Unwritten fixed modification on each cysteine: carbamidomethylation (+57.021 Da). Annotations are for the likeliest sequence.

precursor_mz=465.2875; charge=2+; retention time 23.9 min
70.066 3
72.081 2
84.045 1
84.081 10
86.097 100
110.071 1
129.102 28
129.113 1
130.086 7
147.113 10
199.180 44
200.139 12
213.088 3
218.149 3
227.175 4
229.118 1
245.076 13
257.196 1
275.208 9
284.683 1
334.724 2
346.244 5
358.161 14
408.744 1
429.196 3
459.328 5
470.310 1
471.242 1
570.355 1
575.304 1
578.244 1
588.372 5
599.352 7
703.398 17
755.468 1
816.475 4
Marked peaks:
y1 +K: 147.11
y2 +K: 275.21
y3 +A: 346.24
y4 +L: 459.33
y5 +E: 588.37
y6 +D: 703.40
y7 +I: 816.48
y7²⁺: 408.74
b2 +LI: 227.18
b4 +DE: 471.24
y1-H2O: 129.10
y1-NH3: 130.09
y2-H2O: 257.20
y5-H2O: 570.36
a2: 199.18
int. AK: 200.14
int. ID: 229.12
int. DE: 245.08
int. IDE: 358.16
int. DELA: 429.20
imm(E-H2O): 84.05
imm(K-NH3): 84.08
imm(L/I): 86.10
Proposed peptides:
1. LIDELAKK	0.50
2. LLDELAKK	0.50
Measured neutral mass: 928.560 Da

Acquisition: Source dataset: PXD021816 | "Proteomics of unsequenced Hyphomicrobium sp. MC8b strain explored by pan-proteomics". Organism(s): Hyphomicrobium sp. MC8b. Cell pellets lysed in LDS buffer with bead beating; short SDS-PAGE, single gel band in-gel trypsin digestion; nanoLC C18 90-min gradient on Q Exactive HF, Top20 data-dependent HCD, label-free quantification. Experimental condition: strain: MC8b; material: cells; medium: mineral minimal medium; time: exponential phase; genome: PRJEB40967. For digestion, trypsin was used. Which instrument? Q Exactive HF.